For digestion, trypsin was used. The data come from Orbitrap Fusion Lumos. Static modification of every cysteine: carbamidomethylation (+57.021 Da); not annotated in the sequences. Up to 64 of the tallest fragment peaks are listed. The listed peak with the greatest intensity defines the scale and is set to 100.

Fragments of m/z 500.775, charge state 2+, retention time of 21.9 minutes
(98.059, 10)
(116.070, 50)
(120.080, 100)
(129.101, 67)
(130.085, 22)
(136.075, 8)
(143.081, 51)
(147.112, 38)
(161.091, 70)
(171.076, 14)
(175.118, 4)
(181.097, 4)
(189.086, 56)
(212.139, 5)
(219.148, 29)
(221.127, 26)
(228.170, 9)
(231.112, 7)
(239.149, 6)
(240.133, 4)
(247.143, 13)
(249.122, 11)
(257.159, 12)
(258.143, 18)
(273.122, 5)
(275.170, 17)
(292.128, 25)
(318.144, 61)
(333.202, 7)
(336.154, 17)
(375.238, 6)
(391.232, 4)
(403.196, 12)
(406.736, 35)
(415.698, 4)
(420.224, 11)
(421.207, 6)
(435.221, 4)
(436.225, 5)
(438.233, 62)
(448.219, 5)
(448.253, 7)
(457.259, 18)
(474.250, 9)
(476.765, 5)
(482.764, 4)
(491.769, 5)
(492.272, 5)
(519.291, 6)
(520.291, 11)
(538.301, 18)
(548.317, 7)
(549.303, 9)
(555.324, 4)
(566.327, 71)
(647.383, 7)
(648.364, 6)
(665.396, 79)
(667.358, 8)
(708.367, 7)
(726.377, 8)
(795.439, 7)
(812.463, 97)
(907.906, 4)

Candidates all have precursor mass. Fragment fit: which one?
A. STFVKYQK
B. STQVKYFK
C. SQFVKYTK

A. Matched fragment ions of the b and y series: 13 for A, 5 for B and 2 for C.

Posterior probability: 99%
Fragment assignments:
* 147.112 = y1
* 275.170 = y2
* 438.233 = y3
* 566.327 = y4
* 665.396 = y5
* 333.202 = y5^2+
* 812.463 = y6
* 406.736 = y6^2+
* 457.259 = y7^2+
* 189.086 = b2
* 336.154 = b3
* 435.221 = b4
* 726.377 = b6
* 129.101 = y1-18
* 130.085 = y1-17
* 257.159 = y2-18
* 258.143 = y2-17
* 420.224 = y3-18
* 421.207 = y3-17
* 548.317 = y4-18
* 549.303 = y4-17
* 648.364 = y5-17
* 795.439 = y6-17
* 448.253 = y7-18^2+
* 171.076 = b2-18
* 318.144 = b3-18
* 708.367 = b6-18
* 161.091 = a2
* 491.769 = precursor-18^2+
* 219.148 = int(FV-28)
* 221.127 = int(TF-28)
* 228.170 = int(VK)
* 231.112 = int(TF-18)
* 247.143 = int(FV)
* 249.122 = int(TF)
* 292.128 = int(YQ)
* 375.238 = int(FVK)
* 391.232 = int(VKY)
* 519.291 = int(VKYQ)
* 538.301 = int(FVKY)
* 120.080 = immonium F
* 136.075 = immonium Y
* 492.272 = precursor-18^2+ 13C